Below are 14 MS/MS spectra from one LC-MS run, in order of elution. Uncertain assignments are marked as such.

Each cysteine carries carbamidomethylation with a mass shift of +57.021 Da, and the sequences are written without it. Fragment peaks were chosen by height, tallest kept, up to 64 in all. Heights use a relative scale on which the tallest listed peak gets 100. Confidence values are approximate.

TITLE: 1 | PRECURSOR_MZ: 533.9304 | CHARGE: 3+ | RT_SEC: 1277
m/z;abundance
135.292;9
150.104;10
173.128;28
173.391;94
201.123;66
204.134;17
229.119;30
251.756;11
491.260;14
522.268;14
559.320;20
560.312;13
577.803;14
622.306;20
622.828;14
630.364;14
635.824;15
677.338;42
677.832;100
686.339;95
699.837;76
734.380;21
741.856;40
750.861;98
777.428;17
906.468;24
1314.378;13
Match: VEQQ(deam)AHEFAGGQLGK (confidence 90%); or VEQ(deam)QAHEFAGGQLGK (confidence 5%)
Annotated peaks (top candidate):
204.134: y2+
559.320: y6+
630.364: y7+
777.428: y8+
906.468: y9+
522.268: y10++
622.306: y12++
686.339: y13++
750.861: y14++
229.119: b2+
677.338: y13-H2O++
677.832: y13-NH3++
741.856: y14-H2O++
201.123: a2+

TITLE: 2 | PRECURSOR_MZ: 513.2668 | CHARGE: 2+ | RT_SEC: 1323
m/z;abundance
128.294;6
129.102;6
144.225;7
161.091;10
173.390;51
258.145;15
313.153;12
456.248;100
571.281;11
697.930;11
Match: GVTPSQPPTAA (confidence 75%)
Annotated peaks:
161.091: y2+
456.248: y5+
258.145: b3+
129.102: a2+
313.153: int. PSQ

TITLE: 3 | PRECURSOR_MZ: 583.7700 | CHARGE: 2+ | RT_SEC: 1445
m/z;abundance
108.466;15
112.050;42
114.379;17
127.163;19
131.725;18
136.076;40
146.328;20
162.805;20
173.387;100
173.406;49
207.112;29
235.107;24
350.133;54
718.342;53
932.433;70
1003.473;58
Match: YADVQ(deam)EIGDR (confidence 80%)
Annotated peaks:
718.342: y6+
932.433: y8+
1003.473: y9+
235.107: b2+
350.133: b3+
207.112: a2+
136.076: imm. Y

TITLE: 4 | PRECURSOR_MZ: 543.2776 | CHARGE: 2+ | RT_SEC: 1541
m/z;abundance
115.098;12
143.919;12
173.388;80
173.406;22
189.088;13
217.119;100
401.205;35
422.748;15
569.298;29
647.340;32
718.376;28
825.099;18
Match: TSLSQPAPSPT (confidence 90%)
Annotated peaks:
217.119: y2+
401.205: y4+
569.298: y6+
189.088: b2+

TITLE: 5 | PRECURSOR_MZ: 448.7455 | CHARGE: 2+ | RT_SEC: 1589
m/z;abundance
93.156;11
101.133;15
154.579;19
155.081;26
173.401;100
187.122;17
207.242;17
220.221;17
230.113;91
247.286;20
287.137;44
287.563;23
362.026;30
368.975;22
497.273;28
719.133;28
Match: LQASPLGPN (confidence 70%)
Annotated peaks:
230.113: y2+
287.137: y3+
497.273: b5+

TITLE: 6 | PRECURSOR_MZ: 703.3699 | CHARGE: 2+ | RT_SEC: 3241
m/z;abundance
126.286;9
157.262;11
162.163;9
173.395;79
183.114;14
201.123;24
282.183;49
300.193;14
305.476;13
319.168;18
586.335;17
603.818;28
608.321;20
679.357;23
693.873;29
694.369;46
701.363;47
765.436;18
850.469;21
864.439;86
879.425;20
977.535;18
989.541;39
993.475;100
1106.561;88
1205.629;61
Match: VTVLEYDSGGPLR (confidence 90%)
Annotated peaks:
586.335: y6+
701.363: y7+
864.439: y8+
993.475: y9+
1106.561: y10+
1205.629: y11+
201.123: b2+
300.193: b3+
183.114: b2-H2O+
282.183: b3-H2O+
694.369: prec-H2O++

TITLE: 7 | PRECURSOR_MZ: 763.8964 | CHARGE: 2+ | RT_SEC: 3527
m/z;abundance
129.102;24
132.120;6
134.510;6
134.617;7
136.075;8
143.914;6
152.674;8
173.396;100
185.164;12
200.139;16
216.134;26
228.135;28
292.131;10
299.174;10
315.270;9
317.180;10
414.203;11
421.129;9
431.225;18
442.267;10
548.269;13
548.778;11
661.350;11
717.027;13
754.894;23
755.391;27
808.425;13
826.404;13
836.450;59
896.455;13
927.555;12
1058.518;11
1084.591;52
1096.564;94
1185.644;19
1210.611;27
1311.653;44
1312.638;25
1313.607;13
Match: SKTNPYPYSVTAAK (confidence 90%)
Annotated peaks:
836.450: y8+
1096.564: y10+
1210.611: y11+
1311.653: y12+
216.134: b2+
317.180: b3+
431.225: b4+
129.102: y1-H2O+
200.139: y2-H2O+
299.174: b3-H2O+
754.894: prec-H2O++
548.269: int. PYSVT
136.075: imm. Y
755.391: prec-H2O++ isotope

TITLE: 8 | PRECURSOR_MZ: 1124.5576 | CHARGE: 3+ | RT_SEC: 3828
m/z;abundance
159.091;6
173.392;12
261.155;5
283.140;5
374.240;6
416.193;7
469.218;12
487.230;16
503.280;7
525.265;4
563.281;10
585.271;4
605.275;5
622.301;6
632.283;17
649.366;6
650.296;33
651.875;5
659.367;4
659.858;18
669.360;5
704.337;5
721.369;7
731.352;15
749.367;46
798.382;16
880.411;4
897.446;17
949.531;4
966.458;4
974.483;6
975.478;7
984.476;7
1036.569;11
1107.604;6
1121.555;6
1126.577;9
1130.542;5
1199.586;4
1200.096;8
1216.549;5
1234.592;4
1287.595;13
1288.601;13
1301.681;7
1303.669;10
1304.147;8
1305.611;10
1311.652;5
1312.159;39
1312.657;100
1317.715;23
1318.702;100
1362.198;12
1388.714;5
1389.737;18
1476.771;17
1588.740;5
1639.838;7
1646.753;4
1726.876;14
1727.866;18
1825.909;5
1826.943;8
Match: SAWAAYVPGAFPDNVVSYSAPNASTVVFQ(deam)LNK (confidence 90%)
Annotated peaks:
261.155: y2+
374.240: y3+
503.280: y4+
949.531: y8+
1036.569: y9+
1107.604: y10+
1318.702: y12+
659.858: y12++
1389.737: y13+
1476.771: y14+
1639.838: y15+
1726.876: y16+
1825.909: y17+
1199.586: y22++
1312.159: y25++
416.193: b4+
487.230: b5+
650.296: b6+
749.367: b7+
974.483: b10+
1121.555: b11+
1301.681: y12-NH3+
469.218: b5-H2O+
632.283: b6-H2O+
731.352: b7-H2O+
622.301: a6+
721.369: a7+
283.140: int. APN
525.265: int. PDNVV
585.271: int. PGAFPD
159.091: imm. W
975.478: b10+ isotope
1200.096: y22++ isotope
1312.657: y25++ isotope
1727.866: y16+ isotope

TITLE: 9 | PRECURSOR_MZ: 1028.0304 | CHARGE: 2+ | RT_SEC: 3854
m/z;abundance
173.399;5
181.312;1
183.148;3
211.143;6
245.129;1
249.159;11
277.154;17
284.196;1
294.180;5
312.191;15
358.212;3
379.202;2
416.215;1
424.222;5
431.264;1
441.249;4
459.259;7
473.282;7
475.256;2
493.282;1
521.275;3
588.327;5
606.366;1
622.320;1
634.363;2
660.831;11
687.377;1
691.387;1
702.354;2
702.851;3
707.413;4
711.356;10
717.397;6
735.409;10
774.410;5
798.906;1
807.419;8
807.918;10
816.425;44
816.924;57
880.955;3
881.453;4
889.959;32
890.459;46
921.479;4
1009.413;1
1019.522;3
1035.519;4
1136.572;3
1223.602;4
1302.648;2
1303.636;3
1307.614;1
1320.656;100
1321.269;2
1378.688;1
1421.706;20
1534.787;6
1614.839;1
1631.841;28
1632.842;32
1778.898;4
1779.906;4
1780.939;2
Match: YIFPLTPSTNFSVDNLAR (confidence 99%)
Annotated peaks:
473.282: y4+
687.377: y6+
774.410: y7+
921.479: y8+
1035.519: y9+
1136.572: y10+
1223.602: y11+
1320.656: y12+
660.831: y12++
1421.706: y13+
711.356: y13++
1534.787: y14+
1631.841: y15+
816.425: y15++
1778.898: y16+
889.959: y16++
277.154: b2+
424.222: b3+
521.275: b4+
634.363: b5+
735.409: b6+
1302.648: y12-H2O+
1303.636: y12-NH3+
702.354: y13-H2O++
807.419: y15-H2O++
807.918: y15-NH3++
880.955: y16-H2O++
881.453: y16-NH3++
717.397: b6-H2O+
249.159: a2+
493.282: a4+
606.366: a5+
707.413: a6+
1019.522: prec-NH3++
183.148: int. PL-CO
211.143: int. PL
245.129: int. FP
294.180: int. PLT-H2O
312.191: int. PLT
358.212: int. IFP
459.259: int. FPLT
816.924: y15++ isotope
890.459: y16++ isotope
1632.842: y15+ isotope
1779.906: y16+ isotope

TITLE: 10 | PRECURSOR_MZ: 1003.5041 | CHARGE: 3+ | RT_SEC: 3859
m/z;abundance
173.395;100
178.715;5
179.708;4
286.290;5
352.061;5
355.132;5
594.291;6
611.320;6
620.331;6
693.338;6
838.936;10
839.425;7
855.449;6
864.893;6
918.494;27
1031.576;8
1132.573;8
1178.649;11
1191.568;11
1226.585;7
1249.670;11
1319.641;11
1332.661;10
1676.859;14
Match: ATNPGAVLEFGFQPNDTAFLGQLQ(deam)SSGIK (confidence 75%); or ATNPGAVLEFGFQPNDTAFLGQ(deam)LQSSGIK (confidence 5%)
Annotated peaks (top candidate):
620.331: y6+
918.494: y9+
1031.576: y10+
1178.649: y11+
1249.670: y12+
1676.859: y16+
838.936: y16++
611.320: b7+
1332.661: b13+
594.291: b7-NH3+

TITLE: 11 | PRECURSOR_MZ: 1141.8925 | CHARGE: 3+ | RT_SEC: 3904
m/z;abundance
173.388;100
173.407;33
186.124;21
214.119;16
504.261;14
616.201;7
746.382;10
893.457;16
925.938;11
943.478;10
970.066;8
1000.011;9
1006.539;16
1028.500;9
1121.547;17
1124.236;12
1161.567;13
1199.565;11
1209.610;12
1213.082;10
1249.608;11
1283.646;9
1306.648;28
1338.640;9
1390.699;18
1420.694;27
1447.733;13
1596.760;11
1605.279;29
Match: NVSNDLSQFRPLTTNDTVNGQDLFELGNWK selected as M+1 (confidence 90%)
Annotated peaks:
504.261: y4+
746.382: y6+
893.457: y7+
1006.539: y8+
1121.547: y9+
1249.608: y10+
1306.648: y11+
1420.694: y12+
1209.610: y21++
1390.699: y24++
1605.279: y28++
214.119: b2+
1161.567: b10+
1338.640: y23-NH3++
1596.760: y28-NH3++
186.124: a2+

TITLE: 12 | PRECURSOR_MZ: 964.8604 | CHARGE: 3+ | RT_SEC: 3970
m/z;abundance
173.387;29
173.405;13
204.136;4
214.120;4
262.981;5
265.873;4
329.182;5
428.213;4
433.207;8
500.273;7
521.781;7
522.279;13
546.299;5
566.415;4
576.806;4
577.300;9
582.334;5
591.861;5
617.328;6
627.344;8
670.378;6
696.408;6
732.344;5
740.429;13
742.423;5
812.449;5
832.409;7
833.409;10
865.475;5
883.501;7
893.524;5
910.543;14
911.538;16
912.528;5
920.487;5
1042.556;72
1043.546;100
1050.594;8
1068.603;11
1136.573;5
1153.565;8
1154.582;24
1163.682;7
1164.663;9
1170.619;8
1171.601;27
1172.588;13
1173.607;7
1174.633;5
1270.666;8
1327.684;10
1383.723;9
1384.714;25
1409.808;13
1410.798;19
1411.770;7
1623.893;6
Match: LGQSQLLGLGTILDVGGVQPLTN(deam)ALNDGK (confidence 95%)
Annotated peaks:
204.136: y2+
433.207: y4+
546.299: y5+
617.328: y6+
732.344: y7+
833.409: y8+
1043.546: y10+
522.279: y10++
1171.601: y11+
1270.666: y12+
1327.684: y13+
1384.714: y14+
865.475: y26+++
627.344: b6+
740.429: b7+
910.543: b9+
1068.603: b11+
1409.808: b14+
1153.565: y11-H2O+
1154.582: y11-NH3+
577.300: y11-H2O++
893.524: b9-NH3+
1050.594: b11-H2O+
1163.682: b12-H2O+
1164.663: b12-NH3+
214.120: int. VGG
329.182: int. SQL

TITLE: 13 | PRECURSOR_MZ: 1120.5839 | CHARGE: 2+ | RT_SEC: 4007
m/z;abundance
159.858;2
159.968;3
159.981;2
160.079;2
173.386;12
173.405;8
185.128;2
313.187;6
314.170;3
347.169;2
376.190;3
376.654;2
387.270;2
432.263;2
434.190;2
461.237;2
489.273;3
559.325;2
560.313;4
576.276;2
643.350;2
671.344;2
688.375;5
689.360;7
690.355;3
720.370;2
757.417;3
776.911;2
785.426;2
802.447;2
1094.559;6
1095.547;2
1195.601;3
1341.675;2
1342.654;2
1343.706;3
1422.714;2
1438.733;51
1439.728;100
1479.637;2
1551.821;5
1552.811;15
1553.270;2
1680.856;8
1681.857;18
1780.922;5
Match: LAQFVELPFTSASAEFN(deam)VLR (confidence 90%)
Annotated peaks:
387.270: y3+
1094.559: y10+
1195.601: y11+
1342.654: y12+
1439.728: y13+
720.370: y13++
1552.811: y14+
776.911: y14++
1681.857: y15+
1780.922: y16+
185.128: b2+
313.187: b3+
559.325: b5+
688.375: b6+
1422.714: y13-NH3+
671.344: b6-NH3+
376.190: int. FVE
489.273: int. FVEL

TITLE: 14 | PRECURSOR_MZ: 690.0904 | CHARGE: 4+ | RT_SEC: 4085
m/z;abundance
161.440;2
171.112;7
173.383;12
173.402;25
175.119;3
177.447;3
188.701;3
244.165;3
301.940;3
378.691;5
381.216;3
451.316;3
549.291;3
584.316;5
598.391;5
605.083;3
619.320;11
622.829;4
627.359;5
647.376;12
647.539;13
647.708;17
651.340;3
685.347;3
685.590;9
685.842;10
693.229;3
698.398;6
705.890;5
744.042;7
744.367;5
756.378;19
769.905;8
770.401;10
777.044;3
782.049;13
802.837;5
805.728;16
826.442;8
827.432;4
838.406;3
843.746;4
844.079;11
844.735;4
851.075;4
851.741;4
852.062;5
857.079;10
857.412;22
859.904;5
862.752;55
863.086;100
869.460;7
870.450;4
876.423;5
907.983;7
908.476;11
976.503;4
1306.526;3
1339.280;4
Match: GLGNADNYHYIEELANLLHGATGASR selected as M+1 (confidence 98%)
Annotated peaks:
175.119: y1+
619.320: y7+
756.378: y8+
378.691: y8++
869.460: y9+
584.316: y12++
769.905: y15++
826.442: y16++
907.983: y17++
976.503: y18++
651.340: y18+++
782.049: y21+++
805.728: y22+++
843.746: y23+++
862.752: y24+++
171.112: b2+
685.347: prec-H2O++++
685.590: prec-NH3++++
685.842: prec-NH3++++ isotope
770.401: y15++ isotope
844.079: y23+++ isotope
863.086: y24+++ isotope

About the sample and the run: The sample under study is from Ferrimicrobium acidiphilum DSM 19497. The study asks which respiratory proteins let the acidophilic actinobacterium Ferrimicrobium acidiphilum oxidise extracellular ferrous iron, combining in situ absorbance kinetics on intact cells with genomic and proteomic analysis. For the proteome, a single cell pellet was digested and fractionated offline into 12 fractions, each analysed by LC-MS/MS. Digested with trypsin. Peptides were fragmented with HCD and the spectra were recorded on Orbitrap Fusion.